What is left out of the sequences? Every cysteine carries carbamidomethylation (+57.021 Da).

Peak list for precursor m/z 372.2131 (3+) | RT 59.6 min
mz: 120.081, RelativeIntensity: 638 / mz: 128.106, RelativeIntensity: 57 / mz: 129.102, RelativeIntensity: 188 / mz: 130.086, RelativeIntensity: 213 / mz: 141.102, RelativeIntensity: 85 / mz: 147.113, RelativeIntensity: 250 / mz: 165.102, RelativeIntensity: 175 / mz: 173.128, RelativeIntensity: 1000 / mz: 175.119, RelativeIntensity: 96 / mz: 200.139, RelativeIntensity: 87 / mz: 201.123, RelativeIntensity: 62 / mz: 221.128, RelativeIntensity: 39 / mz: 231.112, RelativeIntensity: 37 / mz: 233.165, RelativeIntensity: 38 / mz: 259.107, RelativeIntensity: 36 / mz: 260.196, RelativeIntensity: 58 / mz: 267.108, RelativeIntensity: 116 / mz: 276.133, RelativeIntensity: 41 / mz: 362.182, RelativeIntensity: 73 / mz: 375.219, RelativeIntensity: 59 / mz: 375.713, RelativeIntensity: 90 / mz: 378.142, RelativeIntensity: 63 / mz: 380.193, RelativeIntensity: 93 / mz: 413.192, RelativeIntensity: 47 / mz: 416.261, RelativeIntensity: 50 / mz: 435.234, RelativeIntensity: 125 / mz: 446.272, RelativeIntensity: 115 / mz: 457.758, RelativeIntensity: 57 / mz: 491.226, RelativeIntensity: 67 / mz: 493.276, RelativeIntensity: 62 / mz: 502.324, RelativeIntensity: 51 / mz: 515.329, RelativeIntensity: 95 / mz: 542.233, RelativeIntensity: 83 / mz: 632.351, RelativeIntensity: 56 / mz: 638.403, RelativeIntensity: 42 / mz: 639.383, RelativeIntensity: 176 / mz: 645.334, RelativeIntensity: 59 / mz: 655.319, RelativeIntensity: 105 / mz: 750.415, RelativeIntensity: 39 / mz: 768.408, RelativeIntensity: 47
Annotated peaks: y1 147.113; y2 260.196; y4 502.324; y5 639.383; y7 2+ 457.758; b2 201.123; y1-H2O 129.102; y1-NH3 130.086; y6-NH3 750.415; y6-H2O 2+ 375.219; y6-NH3 2+ 375.713; a2 173.128; HE internal 267.108; FQ internal 276.133; HEL-H2O internal 362.182; HEL internal 380.193; FQH internal 413.192; HELI internal 493.276; FQHE internal 542.233; F immonium 120.081
Candidates, best first:
  SLFQHELIK [firm]
Theoretical neutral mass: 1113.6182 Da; From protein: Large ribosomal subunit protein bL17 (rplQ, Q1LI64); Protein positions: 27-35; Specificity: one end was not made by the enzyme; Stretches of unproven order: S1-L2, F3-Q4, E6-L7

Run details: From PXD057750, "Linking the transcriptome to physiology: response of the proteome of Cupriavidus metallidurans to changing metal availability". The specimen is from Cupriavidus metallidurans CH34. Conditions of this sample: medium: Tris-buffered mineral salt medium with sodium gluconate. Proteolysis was carried out with trypsin. Instrument used: Orbitrap Exploris 480. Fragmentation used: HCD.